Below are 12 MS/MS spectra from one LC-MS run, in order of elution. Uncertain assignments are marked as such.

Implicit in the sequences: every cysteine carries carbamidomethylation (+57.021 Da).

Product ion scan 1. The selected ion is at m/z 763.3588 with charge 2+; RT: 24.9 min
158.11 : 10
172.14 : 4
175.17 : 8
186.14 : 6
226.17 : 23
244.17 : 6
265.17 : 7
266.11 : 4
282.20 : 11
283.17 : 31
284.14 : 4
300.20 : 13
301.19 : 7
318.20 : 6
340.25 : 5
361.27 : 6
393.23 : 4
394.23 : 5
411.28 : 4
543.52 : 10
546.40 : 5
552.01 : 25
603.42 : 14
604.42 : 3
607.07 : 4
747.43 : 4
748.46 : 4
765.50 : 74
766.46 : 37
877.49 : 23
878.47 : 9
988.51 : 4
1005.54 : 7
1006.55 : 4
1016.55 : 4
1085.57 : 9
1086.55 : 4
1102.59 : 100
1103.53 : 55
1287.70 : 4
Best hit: no peptide assigned
Measured neutral mass: 1524.703 Da

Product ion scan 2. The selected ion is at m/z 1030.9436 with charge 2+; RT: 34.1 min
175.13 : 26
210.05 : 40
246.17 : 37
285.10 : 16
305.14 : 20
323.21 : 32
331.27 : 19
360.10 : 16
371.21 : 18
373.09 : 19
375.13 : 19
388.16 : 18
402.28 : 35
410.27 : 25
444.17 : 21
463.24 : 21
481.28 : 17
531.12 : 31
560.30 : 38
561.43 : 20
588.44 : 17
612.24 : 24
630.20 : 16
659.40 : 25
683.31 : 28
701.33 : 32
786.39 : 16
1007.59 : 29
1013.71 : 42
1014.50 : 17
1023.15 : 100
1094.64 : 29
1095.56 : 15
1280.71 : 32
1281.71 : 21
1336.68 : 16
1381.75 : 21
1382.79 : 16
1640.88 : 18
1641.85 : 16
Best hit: not identified
Measured neutral mass: 2059.873 Da

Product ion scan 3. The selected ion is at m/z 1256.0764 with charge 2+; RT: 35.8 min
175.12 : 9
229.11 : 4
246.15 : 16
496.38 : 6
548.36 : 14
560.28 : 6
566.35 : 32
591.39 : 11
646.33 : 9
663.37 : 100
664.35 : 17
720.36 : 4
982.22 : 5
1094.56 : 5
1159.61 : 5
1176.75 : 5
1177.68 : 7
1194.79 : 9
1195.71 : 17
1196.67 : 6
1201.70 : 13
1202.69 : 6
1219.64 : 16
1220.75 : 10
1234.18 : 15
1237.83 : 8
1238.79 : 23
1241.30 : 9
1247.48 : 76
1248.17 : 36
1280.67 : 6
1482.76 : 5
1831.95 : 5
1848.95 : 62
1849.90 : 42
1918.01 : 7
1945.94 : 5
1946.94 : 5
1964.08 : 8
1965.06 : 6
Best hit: unassigned
Measured neutral mass: 2510.138 Da

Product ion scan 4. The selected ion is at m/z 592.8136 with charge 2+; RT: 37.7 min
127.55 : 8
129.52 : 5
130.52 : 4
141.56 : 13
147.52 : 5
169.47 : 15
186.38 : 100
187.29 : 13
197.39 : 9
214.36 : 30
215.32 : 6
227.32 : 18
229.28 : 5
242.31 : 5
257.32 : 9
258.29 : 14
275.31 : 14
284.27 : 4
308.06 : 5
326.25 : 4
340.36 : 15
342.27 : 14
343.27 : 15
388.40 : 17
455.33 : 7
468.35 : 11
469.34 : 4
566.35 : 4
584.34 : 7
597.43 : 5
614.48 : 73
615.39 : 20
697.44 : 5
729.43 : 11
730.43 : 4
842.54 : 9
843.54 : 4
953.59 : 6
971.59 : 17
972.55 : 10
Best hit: no reliable match
Measured neutral mass: 1183.613 Da

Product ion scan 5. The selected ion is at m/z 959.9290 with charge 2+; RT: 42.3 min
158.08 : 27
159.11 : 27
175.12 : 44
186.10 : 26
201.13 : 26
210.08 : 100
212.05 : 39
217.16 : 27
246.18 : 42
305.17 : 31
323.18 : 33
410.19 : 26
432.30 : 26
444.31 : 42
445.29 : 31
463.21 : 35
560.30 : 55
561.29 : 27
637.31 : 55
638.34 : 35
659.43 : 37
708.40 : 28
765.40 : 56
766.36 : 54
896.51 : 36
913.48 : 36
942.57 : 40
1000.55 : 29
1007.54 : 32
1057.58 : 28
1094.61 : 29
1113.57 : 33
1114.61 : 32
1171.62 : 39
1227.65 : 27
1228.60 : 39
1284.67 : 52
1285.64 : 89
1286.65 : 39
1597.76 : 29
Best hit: unknown
Measured neutral mass: 1917.843 Da

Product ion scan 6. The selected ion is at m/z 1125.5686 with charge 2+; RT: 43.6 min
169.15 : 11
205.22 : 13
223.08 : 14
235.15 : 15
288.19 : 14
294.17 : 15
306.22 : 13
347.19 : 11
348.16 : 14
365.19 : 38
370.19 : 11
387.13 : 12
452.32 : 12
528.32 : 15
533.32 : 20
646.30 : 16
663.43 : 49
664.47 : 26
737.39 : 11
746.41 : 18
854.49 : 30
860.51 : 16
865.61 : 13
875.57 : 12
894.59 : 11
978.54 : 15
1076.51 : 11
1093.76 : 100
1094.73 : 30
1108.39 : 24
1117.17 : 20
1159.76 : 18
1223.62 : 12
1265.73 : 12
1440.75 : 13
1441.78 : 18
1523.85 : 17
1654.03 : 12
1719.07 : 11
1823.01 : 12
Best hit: LNHPAPHFNEVALM[+15.9949]PNGTFK
P(correct): 90%
Also possible: -
Bonds covered: 7 of 19
Taxon: Trypanosoma brucei
Measured neutral mass: 2249.123 Da
Explained peaks: y2 = 294.17; b3-18 = 347.19; b3-17 = 348.16; b3 = 365.19; y4 = 452.32; b5 = 533.32; y6-17 = 646.30; y6 = 663.43; y6 M+1 = 664.47; y10-17 = 1076.51; y10 = 1093.76; y10 M+1 = 1094.73; b13 = 1440.75

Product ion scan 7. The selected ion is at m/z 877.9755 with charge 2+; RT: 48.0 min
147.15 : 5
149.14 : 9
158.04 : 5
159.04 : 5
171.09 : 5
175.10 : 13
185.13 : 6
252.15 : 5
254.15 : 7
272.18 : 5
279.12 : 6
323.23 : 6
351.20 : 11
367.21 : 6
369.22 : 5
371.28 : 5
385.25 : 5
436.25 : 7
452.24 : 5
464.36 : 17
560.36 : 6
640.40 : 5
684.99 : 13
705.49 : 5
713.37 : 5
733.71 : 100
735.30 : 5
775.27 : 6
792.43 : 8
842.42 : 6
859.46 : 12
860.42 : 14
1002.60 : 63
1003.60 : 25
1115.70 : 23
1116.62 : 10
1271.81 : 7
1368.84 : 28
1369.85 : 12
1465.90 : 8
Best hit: TSTPPGVLPISGSASVER
P(correct): 90%
Also possible: -
Bonds covered: 8 of 17
Taxon: Trypanosoma brucei
Measured neutral mass: 1753.936 Da
Explained peaks: b2-18 = 171.09; y1 = 175.10; b3-18 = 272.18; b4-18 = 369.22; y3-18 = 385.25; b7 = 640.40; y14(2+) = 684.99; y7 = 705.49; y15(2+) = 733.71; y8 = 792.43; y10 = 1002.60; y10 M+1 = 1003.60; y11 = 1115.70; y11 M+1 = 1116.62; y13 = 1271.81; y14 = 1368.84; y14 M+1 = 1369.85; y15 = 1465.90

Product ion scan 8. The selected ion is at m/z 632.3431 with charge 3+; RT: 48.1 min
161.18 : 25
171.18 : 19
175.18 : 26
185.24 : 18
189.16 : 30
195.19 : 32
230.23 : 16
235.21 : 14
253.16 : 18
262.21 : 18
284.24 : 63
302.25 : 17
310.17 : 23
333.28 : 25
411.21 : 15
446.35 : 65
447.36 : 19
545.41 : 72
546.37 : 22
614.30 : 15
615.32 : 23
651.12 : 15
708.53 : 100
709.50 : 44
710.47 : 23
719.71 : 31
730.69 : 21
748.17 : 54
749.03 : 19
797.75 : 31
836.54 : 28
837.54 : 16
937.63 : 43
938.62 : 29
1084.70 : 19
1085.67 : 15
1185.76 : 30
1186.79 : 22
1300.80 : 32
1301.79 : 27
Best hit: no confident match
Measured neutral mass: 1894.007 Da

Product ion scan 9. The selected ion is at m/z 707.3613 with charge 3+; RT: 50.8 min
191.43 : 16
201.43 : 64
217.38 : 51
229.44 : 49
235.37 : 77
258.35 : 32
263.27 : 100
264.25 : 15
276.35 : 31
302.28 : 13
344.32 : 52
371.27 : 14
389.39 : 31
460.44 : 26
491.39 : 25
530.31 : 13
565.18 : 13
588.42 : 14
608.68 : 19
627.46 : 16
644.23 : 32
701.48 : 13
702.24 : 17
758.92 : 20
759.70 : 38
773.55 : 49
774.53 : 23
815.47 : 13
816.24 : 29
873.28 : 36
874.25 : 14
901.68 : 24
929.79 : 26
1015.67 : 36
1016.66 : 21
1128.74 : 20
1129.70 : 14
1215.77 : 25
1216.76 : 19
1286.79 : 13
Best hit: FDLDIDDASLNKGQQALEK
P(correct): 99%
Also possible: -
Bonds covered: 14 of 18
Measured neutral mass: 2119.062 Da
Explained peaks: a2 = 235.37; b2 = 263.27; y2 = 276.35; y3 = 389.39; y4 = 460.44; b4 = 491.39; y10(2+) = 565.18; y5 = 588.42; y11(2+) = 608.68; y12(2+) = 644.23; y13(2+) or b6-18 = 701.48; y14(2+) = 758.92; y7 = 773.55; y7 M+1 = 774.53; y15(2+) = 815.47; y16(2+) = 873.28; y8 = 901.68; y17(2+) = 929.79; y9 = 1015.67; y9 M+1 = 1016.66; y10 = 1128.74; y10 M+1 = 1129.70; y11 = 1215.77; y11 M+1 = 1216.76; y12 = 1286.79

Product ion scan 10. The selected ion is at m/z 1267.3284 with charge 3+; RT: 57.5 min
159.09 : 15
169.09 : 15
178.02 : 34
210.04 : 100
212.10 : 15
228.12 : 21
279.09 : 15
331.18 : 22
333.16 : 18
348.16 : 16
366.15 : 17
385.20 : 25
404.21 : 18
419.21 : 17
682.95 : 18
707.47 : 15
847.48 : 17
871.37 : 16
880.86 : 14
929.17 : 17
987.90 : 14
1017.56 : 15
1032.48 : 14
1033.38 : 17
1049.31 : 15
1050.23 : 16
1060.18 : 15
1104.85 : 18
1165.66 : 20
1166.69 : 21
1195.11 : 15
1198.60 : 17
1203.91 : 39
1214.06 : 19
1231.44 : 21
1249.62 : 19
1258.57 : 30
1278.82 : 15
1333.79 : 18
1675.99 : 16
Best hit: no reliable match
Measured neutral mass: 3798.963 Da

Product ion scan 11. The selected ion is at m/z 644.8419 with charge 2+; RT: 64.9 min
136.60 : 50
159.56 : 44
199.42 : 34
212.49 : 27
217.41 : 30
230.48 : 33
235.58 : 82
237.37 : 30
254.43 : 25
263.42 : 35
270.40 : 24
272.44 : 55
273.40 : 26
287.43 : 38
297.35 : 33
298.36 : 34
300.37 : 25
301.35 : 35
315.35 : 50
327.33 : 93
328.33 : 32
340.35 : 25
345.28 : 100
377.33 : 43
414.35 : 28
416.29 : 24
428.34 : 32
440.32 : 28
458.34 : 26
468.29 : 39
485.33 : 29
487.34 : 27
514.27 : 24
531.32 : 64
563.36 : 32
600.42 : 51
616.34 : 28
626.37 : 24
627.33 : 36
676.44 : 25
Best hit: no confident match
Measured neutral mass: 1287.669 Da

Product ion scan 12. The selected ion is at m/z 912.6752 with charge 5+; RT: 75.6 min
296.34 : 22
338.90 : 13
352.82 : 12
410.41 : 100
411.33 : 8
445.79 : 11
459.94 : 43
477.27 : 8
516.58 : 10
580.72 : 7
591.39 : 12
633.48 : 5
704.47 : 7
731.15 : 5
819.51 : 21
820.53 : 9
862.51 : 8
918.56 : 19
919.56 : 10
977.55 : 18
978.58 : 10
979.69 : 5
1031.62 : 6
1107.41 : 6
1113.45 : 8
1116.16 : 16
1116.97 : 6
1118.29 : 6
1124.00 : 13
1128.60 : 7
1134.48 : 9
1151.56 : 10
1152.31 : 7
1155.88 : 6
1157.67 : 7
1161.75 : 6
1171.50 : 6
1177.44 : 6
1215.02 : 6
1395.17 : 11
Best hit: unknown
Measured neutral mass: 4558.340 Da

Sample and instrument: Material from Trypanosoma brucei was analysed. Conditions of this sample: strain: procyclic form 29-13; material: mitochondrial extract; extract: streptavidin pulldown of biotinylated proteins; genotype: parental (no TurboID). Enzyme used for proteolysis: trypsin. Peptides were fragmented with HCD and the spectra were recorded on Orbitrap Fusion Lumos. Fragments were measured at unit resolution, so match them within 0.5 m/z.